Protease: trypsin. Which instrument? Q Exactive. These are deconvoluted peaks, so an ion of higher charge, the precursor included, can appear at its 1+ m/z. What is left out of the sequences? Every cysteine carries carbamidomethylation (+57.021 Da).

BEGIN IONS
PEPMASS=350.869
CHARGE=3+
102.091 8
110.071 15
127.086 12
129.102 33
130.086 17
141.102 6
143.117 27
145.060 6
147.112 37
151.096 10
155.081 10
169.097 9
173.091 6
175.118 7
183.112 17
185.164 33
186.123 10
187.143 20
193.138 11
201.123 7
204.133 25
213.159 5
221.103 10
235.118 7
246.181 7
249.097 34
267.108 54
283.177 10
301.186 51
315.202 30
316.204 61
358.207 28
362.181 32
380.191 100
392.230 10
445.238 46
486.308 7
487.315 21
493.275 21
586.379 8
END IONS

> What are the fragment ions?
imm H = 110.071 | GP-28 internal = 127.086 | y1-18 = 129.102 | y1-17 = 130.086 | SG internal = 145.060 | y1 = 147.112 | y3^2+ = 151.096 | GP internal = 155.081 | IS-18 internal = 183.112 | y2-18 = 186.123 | IS internal = 201.123 | y2 = 204.133 | b2-18 = 249.097 | b2 = 267.108 | y3-18 = 283.177 | y3 = 301.186 | y4 = 358.207 | b3-18 = 362.181 | b3 = 380.191 | y5 = 445.238 | b4 = 493.275

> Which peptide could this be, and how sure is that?
EHLLISGPGK
Assignment confidence: firm
Competing matches: none found